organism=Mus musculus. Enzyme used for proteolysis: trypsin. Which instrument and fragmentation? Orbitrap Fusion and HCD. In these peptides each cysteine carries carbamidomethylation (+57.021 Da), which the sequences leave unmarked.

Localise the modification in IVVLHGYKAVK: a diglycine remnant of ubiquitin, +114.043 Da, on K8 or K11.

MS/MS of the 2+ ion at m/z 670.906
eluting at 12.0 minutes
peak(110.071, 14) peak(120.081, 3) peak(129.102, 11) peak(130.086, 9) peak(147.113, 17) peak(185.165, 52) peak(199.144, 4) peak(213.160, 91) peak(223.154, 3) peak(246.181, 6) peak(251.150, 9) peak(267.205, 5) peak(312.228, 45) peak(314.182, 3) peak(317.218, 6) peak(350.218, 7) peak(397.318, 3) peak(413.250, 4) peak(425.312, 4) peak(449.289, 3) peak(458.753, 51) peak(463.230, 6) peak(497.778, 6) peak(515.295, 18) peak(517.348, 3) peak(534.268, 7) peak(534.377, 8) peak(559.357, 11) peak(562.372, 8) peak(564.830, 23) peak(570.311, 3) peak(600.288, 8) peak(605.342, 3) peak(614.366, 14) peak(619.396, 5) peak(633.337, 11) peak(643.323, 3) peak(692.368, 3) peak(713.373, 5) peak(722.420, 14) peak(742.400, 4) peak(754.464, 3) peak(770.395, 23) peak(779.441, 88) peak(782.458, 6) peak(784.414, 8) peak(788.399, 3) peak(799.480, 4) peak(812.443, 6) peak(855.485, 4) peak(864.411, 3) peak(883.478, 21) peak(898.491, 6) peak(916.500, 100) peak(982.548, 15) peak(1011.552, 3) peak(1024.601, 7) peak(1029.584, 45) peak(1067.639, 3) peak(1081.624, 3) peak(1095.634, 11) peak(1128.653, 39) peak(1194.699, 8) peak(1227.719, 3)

The site is K8, and the peptide is written IVVLHGYK[GG]AVK. The ions y1 at 147.113, b9 at 1095.634 and b10 at 1194.699 fit K8 and not K11.

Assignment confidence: 0.99
Fragment annotation: 147.113 y1, 246.181 y2, 317.218 y3, 559.357 y4, 722.420 y5, 779.441 y6, 916.500 y7, 458.753 y7 2+, 1029.584 y8, 515.295 y8 2+, 1128.653 y9, 564.830 y9 2+, 1227.719 y10, 614.366 y10 2+, 213.160 b2, 312.228 b3, 425.312 b4, 562.372 b5, 619.396 b6, 782.458 b7, 1024.601 b8, 1095.634 b9, 1194.699 b10, 129.102 y1-H2O, 130.086 y1-NH3, 185.165 a2, 397.318 a4, 534.377 a5, 754.464 a7, 1067.639 a9, 199.144 internal VV, 223.154 internal LH-CO, 251.150 internal LH, 314.182 internal K[GG]A, 350.218 internal VLH, 413.250 internal K[GG]AV, 449.289 internal VVLH, 463.230 internal GYK[GG], 534.268 internal GYK[GG]A, 600.288 internal HGYK[GG], 110.071 H immonium